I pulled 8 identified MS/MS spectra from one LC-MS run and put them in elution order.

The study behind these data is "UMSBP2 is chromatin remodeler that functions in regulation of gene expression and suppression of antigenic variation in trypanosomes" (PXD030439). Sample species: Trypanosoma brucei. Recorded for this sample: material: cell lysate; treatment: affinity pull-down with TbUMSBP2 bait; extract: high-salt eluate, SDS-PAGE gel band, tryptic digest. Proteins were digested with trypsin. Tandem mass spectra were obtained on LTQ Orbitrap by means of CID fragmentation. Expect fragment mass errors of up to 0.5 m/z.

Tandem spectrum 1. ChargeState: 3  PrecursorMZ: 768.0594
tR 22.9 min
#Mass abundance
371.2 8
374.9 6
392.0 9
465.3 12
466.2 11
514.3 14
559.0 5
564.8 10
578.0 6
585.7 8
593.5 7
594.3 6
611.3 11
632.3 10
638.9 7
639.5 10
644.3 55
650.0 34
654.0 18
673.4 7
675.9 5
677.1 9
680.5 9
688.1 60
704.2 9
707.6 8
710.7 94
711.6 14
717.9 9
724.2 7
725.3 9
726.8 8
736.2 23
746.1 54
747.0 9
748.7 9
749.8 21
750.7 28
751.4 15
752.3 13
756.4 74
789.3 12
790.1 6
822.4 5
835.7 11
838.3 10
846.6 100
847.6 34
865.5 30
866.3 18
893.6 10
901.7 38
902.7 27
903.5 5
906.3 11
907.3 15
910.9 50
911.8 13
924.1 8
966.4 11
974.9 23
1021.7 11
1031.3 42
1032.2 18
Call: QLLQQNSAPTEADASASESVKK
Chance of being right: 99%
Modifications: none | Precursor error: +5.0 ppm | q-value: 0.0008 | From protein: U2 small nuclear ribonucleoprotein 40K (Tb10.61.2410, Q388G6) | Species: Trypanosoma brucei | Precursor neutral mass: 2301.156 Da
Labelled peaks:
374.9 → y7(2+)
465.3 → b4-H2O
564.8 → y17(3+)
611.3 → b5 or y12(2+)
650.0 → y19(3+)
710.7 → y14(2+)
746.1 → y15(2+)
789.3 → y16(2+)
846.6 → y17(2+)
865.5 → b8-H2O
866.3 → b8-H2O 13C
906.3 → y9
910.9 → y18(2+)
974.9 → y19(2+)
1021.7 → y10
1031.3 → y20(2+)

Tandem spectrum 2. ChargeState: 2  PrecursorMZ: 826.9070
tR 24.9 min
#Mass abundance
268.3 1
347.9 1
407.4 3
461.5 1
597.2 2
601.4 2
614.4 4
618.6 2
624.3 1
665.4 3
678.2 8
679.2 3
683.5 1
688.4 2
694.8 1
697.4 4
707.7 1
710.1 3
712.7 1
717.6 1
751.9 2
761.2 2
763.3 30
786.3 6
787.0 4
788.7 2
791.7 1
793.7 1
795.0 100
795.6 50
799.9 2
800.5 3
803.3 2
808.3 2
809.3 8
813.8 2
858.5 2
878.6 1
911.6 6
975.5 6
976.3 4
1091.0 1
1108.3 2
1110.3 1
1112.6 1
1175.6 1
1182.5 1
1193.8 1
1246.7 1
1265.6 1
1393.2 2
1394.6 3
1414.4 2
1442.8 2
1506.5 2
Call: LM[Oxidation]AEGRGEDSLAM[Oxidation]LK
Chance of being right: 90%
Modifications: oxidation on M2 and oxidation on M13 | Precursor error: +5.1 ppm | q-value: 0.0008 | From protein: Paraflagellar rod component (Tb10.6k15.0140, Q389W3) | Species: Trypanosoma brucei | Precursor neutral mass: 1651.799 Da
Labelled peaks:
407.4 → y3
678.2 → y6
679.2 → y6 13C
975.5 → b9
976.3 → b9 13C
1506.5 → b14

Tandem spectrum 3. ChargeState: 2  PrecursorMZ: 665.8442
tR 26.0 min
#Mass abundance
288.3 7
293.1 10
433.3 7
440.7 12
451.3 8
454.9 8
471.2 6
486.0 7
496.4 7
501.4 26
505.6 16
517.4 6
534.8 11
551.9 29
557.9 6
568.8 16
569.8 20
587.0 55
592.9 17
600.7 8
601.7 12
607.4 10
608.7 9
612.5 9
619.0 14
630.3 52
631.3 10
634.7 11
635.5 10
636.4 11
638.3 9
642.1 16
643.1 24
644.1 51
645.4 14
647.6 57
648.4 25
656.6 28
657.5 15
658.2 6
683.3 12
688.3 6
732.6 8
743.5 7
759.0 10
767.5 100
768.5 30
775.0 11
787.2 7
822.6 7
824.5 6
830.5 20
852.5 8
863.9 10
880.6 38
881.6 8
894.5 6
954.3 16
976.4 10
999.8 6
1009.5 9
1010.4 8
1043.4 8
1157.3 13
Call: SAYELHENVLR
Chance of being right: 99%
Modifications: none | Precursor error: +4.6 ppm | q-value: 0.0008 | From protein: Proteasome regulatory non-ATP-ase subunit 9 (Tb10.61.0600, Q387U2) | Species: Trypanosoma brucei | Precursor neutral mass: 1329.674 Da
Labelled peaks:
288.3 → y2
433.3 → b4-H2O
451.3 → b4
496.4 → y8-H2O(2+)
501.4 → y4
505.6 → y8(2+)
587.0 → y9(2+)
630.3 → y5
631.3 → y5 13C
683.3 → b6-H2O
767.5 → y6
768.5 → y6 13C
830.5 → b7
880.6 → y7
881.6 → y7 13C
1009.5 → y8

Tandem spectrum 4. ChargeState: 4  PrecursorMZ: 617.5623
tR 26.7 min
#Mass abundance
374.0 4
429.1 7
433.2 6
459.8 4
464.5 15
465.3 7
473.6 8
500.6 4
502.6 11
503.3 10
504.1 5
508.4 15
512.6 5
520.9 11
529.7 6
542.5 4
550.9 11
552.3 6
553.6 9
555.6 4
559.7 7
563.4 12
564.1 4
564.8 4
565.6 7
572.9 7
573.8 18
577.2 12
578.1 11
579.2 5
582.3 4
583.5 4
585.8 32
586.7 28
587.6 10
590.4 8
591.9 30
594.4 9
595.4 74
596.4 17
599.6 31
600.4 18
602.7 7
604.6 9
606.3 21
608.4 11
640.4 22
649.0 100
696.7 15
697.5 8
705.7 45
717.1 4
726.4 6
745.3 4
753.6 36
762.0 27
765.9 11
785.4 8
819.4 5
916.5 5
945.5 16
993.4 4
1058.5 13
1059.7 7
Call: ATITKDDTVLLNGGGDVAM[Oxidation]M[Oxidation]KER
Chance of being right: 90%
Modifications: oxidation on M19 and oxidation on M20 | Precursor error: +4.3 ppm | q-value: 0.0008 | From protein: Chaperonin HSP60, mitochondrial (HSP60, Q37683) | Species: Trypanosoma brucei | Precursor neutral mass: 2466.220 Da
Labelled peaks:
508.4 → y14(3+)
563.4 → y10(2+)
591.9 → y11(2+)
649.0 → y12(2+)
705.7 → y13(2+)
726.4 → y5
745.3 → b7
762.0 → y14(2+)
765.9 → y21(3+)
945.5 → b9
993.4 → y8-H2O
1058.5 → b10
1059.7 → b10 13C

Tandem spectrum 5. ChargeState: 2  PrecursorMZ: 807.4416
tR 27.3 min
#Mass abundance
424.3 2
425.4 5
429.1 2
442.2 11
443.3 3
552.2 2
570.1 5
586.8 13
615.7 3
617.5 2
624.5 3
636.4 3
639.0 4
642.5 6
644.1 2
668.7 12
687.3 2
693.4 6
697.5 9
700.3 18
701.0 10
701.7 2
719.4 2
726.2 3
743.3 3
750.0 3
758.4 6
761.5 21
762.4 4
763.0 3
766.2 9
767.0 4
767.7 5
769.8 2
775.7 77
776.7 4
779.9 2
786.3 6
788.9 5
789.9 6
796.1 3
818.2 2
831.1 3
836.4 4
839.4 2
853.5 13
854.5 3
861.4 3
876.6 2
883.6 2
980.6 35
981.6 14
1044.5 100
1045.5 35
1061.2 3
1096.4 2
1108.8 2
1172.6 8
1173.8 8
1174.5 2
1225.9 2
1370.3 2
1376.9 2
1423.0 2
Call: VDVQKPADM[Oxidation]LNIVR
Chance of being right: 90%
Modifications: oxidation on M9 | Precursor error: +4.9 ppm | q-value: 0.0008 | From protein: Kinesin-like protein, putative (Tb11.01.2530, Q383K3) | Species: Trypanosoma brucei | Precursor neutral mass: 1612.869 Da
Labelled peaks:
424.3 → b4-H2O
442.2 → b4
443.3 → b4 13C
552.2 → b5-H2O
586.8 → y10(2+)
700.3 → y12(2+)
761.5 → y6
762.4 → y6 13C
836.4 → b8-NH3
853.5 → b8
854.5 → b8 13C
1044.5 → y9
1045.5 → y9 13C
1096.4 → b10-NH3
1172.6 → y10

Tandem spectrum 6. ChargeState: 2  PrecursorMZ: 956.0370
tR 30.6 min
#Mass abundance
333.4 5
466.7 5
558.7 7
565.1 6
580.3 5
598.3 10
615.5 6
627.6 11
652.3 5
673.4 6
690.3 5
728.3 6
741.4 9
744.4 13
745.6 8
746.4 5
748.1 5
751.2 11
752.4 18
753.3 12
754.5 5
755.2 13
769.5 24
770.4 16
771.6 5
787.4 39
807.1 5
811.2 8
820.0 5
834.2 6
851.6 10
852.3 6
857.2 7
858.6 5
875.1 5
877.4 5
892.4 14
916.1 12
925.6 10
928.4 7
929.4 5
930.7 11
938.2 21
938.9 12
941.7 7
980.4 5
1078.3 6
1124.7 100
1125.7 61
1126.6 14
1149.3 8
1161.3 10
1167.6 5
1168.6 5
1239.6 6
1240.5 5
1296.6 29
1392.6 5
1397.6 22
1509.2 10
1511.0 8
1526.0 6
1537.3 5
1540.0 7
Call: GTNIQTGDPVAIKLEQVK
Chance of being right: 99%
Modifications: none | Precursor error: +6.4 ppm | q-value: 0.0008 | From protein: Casein kinase I isoform 2 (CK1.2, B9VVJ6) | Species: Trypanosoma brucei | Precursor neutral mass: 1910.059 Da
Labelled peaks:
598.3 → b6-NH3 or y5-H2O
615.5 → b6
744.4 → y6
745.6 → y6 13C
769.5 → b15(2+) or b8-H2O
787.4 → b8
820.0 → y15(2+)
928.4 → y8
929.4 → y8 13C
1124.7 → y10
1125.7 → y10 13C
1167.6 → b12
1239.6 → y11
1240.5 → y11 13C
1296.6 → y12
1397.6 → y13
1526.0 → y14

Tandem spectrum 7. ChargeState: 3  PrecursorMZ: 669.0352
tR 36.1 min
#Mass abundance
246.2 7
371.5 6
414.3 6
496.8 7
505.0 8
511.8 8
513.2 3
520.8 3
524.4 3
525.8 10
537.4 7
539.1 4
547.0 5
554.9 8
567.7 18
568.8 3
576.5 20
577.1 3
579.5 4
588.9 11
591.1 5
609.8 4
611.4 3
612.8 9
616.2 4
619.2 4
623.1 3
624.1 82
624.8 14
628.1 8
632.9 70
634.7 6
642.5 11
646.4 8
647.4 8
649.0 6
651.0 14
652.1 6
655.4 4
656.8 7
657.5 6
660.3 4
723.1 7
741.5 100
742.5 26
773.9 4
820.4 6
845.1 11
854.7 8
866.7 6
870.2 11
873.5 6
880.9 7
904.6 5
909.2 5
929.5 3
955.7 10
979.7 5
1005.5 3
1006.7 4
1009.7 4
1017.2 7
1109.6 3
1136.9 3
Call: TM[Oxidation]VDM[Oxidation]KAGIATLPTLLAAR
Chance of being right: 99%
Modifications: oxidation on M2 and oxidation on M5 | Precursor error: +4.5 ppm | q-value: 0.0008 | From protein: Farnesyl pyrophosphate synthetase, putative (Tb09.160.4300, Q38EX7) | Species: Trypanosoma brucei | Precursor neutral mass: 2004.084 Da
Labelled peaks:
246.2 → y2
505.0 → y10-H2O(2+)
525.8 → b10(2+)
567.7 → b11-H2O(2+) or b11-NH3(2+)
576.5 → b11(2+)
624.1 → b12-H2O(2+)
632.9 → b12(2+)
634.7 → y13(2+)
741.5 → y7
742.5 → y7 13C
845.1 → b16(2+)
854.7 → y8
870.2 → y17-H2O(2+)
955.7 → y9
979.7 → b9

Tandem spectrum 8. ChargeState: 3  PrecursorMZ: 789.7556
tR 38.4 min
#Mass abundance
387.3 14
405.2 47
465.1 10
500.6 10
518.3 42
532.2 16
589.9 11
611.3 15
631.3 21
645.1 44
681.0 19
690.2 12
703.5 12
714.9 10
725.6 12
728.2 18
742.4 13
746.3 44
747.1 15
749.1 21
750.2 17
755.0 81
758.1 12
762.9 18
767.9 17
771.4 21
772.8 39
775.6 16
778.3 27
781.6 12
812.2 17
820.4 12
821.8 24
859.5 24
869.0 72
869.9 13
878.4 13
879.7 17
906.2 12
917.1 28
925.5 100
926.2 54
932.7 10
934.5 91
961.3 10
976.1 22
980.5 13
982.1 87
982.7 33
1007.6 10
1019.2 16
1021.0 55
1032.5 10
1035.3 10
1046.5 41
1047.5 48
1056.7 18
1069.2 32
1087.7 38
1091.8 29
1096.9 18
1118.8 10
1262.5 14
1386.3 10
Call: NAAAALVDPALKDEEIDILETR
Chance of being right: 99%
Modifications: none | Precursor error: +5.1 ppm | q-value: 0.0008 | From protein: Uncharacterized protein (Tb11.02.3100, Q385M6) | Species: Trypanosoma brucei | Precursor neutral mass: 2366.245 Da
Labelled peaks:
405.2 → y3
518.3 → y4
611.3 → b7
631.3 → y5
681.0 → y11(2+) or y18(3+)
690.2 → b14(2+)
746.3 → y6
755.0 → b15(2+)
772.8 → y13(2+)
859.5 → y7
869.0 → b17(2+)
925.5 → b18(2+)
976.1 → y17-H2O(2+)
982.1 → b19(2+)
1007.6 → b11
1021.0 → y18(2+)
1046.5 → b20(2+)
1091.8 → y20(2+)
1096.9 → b21(2+)